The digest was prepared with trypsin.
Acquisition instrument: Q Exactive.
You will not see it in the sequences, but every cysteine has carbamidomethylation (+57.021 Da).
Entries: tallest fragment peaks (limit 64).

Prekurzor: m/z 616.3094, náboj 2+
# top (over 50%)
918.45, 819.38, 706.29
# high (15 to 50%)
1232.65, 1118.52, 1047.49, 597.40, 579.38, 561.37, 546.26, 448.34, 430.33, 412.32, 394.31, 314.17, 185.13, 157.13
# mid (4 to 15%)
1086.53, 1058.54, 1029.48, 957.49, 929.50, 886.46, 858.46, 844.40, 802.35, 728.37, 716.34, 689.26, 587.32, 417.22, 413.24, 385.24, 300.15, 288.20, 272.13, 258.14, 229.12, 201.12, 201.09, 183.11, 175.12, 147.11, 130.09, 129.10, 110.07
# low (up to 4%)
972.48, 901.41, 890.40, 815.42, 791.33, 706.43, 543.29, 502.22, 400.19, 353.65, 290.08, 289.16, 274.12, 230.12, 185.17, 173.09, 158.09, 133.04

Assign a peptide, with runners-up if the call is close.
LAEVLCEQNR
Estimated confidence: 99%
Runners-up: none

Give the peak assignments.
133.04 imm C(cam)
157.13 a2
158.09 y1-NH3
173.09 int AE-CO
175.12 y1
185.13 b2
201.09 int AE
201.12 int EV-CO
229.12 int EV
272.13 y2-NH3
274.12 int LC
289.16 y2
290.08 int CE
300.15 int AEV
314.17 b3
353.65 y5++
385.24 a4
400.19 y3-NH3
413.24 b4
417.22 y3
546.26 y4
689.26 y5-NH3
706.29 y5
802.35 y6-NH3
819.38 y6
918.45 y7
1029.48 y8-H2O
1047.49 y8
1118.52 y9
Probable second peptide in the scan: DRETIISAAEK (2+), giving y1 147.11, b4 502.22, b7 815.42, b8 886.46, b10 1086.53